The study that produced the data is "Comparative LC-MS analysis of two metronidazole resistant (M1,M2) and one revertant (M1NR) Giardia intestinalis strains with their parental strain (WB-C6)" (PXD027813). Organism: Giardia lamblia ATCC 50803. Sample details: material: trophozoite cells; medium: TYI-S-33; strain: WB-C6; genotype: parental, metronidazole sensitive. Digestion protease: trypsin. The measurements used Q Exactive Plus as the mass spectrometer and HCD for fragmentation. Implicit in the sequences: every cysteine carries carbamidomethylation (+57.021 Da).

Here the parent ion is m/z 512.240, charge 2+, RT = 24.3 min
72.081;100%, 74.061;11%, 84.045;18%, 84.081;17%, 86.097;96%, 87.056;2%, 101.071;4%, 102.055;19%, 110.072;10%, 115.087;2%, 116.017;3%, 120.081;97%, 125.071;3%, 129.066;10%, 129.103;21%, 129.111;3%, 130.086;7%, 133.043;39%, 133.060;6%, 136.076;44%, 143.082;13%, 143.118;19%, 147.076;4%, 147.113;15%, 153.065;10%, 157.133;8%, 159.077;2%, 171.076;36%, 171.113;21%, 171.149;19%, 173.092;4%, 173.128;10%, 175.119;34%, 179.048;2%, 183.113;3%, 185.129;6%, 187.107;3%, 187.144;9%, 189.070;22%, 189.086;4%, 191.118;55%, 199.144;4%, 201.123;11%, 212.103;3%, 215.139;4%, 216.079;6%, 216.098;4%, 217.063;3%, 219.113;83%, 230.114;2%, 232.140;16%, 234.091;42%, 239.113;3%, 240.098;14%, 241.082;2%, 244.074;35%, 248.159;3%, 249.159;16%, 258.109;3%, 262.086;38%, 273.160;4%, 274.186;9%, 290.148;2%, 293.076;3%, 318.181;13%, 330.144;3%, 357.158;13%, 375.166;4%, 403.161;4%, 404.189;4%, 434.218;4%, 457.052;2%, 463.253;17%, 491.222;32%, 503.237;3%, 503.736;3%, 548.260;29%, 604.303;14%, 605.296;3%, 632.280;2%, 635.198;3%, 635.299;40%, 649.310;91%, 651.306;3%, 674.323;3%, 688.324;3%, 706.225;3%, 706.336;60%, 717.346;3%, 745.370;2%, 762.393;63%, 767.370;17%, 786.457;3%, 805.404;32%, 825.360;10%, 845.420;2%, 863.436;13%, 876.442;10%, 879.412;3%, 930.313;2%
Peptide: CTITNCVR (99%)
Mods: only the fixed ones
Calculated monoisotopic mass: 1022.4637 Da
Backbone bonds with an ion: 7 of 7
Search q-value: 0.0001
Source protein: High cysteine protein (GL50803_0012063, A8BFL9)
Assignments:
72.081  V immonium
74.061  T immonium
86.097  L/I immonium
87.056  N immonium
133.043  a1
175.119  y1
234.091  a2
244.074  b2-H2O
262.086  b2
274.186  y2
357.158  b3-H2O
375.166  b3
434.218  y3
503.237  precursor-H2O++
503.736  precursor-H2O++ iso1
548.260  y4
632.280  y5-NH3
649.310  y5
745.370  y6-NH3
762.393  y6
863.436  y7